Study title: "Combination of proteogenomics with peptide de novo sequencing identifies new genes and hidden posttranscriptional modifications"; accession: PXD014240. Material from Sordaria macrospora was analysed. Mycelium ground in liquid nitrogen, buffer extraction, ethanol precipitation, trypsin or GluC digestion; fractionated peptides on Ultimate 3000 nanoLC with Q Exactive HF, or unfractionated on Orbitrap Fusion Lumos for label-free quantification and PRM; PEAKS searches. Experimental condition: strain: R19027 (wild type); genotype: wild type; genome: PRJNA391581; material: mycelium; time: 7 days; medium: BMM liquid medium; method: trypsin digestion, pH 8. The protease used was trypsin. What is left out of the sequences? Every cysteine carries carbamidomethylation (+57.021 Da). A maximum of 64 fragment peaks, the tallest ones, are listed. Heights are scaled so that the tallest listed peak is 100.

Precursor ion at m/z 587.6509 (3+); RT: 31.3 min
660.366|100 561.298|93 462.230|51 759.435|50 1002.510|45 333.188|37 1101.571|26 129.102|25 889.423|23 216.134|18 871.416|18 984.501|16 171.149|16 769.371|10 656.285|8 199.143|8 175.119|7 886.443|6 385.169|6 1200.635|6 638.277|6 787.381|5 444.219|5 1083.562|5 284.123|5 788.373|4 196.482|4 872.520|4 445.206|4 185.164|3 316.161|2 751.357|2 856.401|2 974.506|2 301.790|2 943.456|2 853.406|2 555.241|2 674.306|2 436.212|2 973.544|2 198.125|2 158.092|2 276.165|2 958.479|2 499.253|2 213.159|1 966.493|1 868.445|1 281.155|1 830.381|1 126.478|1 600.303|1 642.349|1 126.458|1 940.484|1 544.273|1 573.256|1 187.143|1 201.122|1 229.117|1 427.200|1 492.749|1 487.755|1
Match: SKPGETSTTLVVVEGTR
Assignment confidence: very high
Explained intensity: 85%
Cleavages seen: 12 of 16
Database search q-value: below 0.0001
Species: Sordaria macrospora
Residues whose order the peaks leave open: S1-K2, P3-E5, S7-T8
Fragment ions: 660.366 [y6+]; 561.298 [y5+]; 462.230 [y4+]; 759.435 [y7+]; 1002.510 [b10+]; 333.188 [y3+]; 1101.571 [b11+]; 889.423 [b9+]; 216.134 [b2+]; 871.416 [b9-H2O+]; 984.501 [b10-H2O+]; 171.149 [internal VV-CO]; 199.143 [internal VV]; 175.119 [y1+]; 385.169 [internal PGET]; 1200.635 [b12+]; 444.219 [y4-H2O+]; 1083.562 [b11-H2O+]; 284.123 [internal PGE]; 788.373 [b8+]; 872.520 [y8+]; 445.206 [y4-NH3+]; 185.164 [internal LV-CO]; 316.161 [y3-NH3+]; 436.212 [b9-H2O++]; 198.125 [b2-H2O+]; 158.092 [y1-NH3+]; 276.165 [y2+]; 499.253 [b5+]; 213.159 [internal LV]; 281.155 [y5++]; 600.303 [b6+]; 642.349 [y6-H2O+]; 544.273 [y5-NH3+]; 201.122 [internal VE-CO]; 229.117 [internal VE]; 492.749 [b10-H2O++]